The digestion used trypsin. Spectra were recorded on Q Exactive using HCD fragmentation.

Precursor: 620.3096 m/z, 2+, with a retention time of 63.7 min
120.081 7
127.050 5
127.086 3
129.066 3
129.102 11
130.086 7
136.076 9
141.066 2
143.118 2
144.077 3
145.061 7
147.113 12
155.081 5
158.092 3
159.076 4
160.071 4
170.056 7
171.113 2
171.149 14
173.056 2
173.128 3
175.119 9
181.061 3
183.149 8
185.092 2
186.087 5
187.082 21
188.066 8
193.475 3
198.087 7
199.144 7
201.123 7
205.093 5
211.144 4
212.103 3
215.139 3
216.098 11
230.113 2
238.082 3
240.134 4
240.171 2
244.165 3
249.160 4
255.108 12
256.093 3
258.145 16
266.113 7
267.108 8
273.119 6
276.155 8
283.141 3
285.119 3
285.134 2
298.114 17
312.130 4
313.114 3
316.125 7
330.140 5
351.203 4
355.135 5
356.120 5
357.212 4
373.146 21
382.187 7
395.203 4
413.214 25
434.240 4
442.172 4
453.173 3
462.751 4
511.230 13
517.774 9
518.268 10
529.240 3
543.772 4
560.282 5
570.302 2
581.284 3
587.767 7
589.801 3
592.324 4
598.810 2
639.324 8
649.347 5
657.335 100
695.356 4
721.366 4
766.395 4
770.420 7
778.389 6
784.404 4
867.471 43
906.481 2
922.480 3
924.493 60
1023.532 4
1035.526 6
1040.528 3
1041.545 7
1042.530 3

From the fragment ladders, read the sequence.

Precursor (2+) at m/z 620.3096: neutral mass 1238.605 Da.

y series, read from the C-terminus, starting from water plus a proton (19.018):
y1 147.113: +128.095 = K
y2 276.155: +129.042 = E
y3 413.214: +137.059 = H
y4 560.282: +147.068 = F
y5 657.335: +97.053 = P
y6 770.420: +113.085 = L/I
y7 867.471: +97.051 = P
y8 924.493: +57.022 = G
How far from the last y ion to MH+? 315.12 = tentatively E + W, order unknown

The b-ion series, read from the N-terminus, with a start of 1.007 (one proton):
b(n) 188.066: +187.059 = a stretch that the mass alone does not identify
b(n) 316.125: +128.059 = Q
b(n) 373.146: +57.021 = G

These singly charged ions give only part of the sequence: <gap 187.059>QGPLPFHEK. Read L as L or I.

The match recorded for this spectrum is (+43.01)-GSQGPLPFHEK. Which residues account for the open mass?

(+43.01)-GS weighs 187.059, for the gap of 187.059.
Whole peptide: calculated 1238.604 Da, measured 1238.605.

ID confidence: 85%
Fragment assignments: 147.113 y1, 276.155 y2, 413.214 y3, 560.282 y4, 657.335 y5, 770.420 y6, 867.471 y7, 434.240 y7(2+), 924.493 y8, 462.751 y8(2+), 570.302 y10(2+), 188.066 b2, 316.125 b3, 373.146 b4, 129.102 y1-18, 130.086 y1-17, 258.145 y2-18, 395.203 y3-18, 639.324 y5-18, 906.481 y8-18, 1035.526 y9-17, 517.774 y9-18(2+), 518.268 y9-17(2+), 170.056 b2-18, 298.114 b3-18, 355.135 b4-18, 356.120 b4-17, 453.173 b5-17, 160.071 a2, 127.086 GP-28 internal, 155.081 GP internal, 158.092 QG-28 internal, 183.149 PL-28 internal, 186.087 QG internal, 198.087 SQ-18 internal, 211.144 PL internal, 216.098 SQ internal, 255.108 SQG-18 internal, 267.108 HE internal, 273.119 SQG internal, 283.141 QGP internal, 285.134 FH internal, 382.187 PFH internal, 511.230 PFHE internal, 592.324 PLPFH internal, 721.366 PLPFHE internal, 120.081 imm F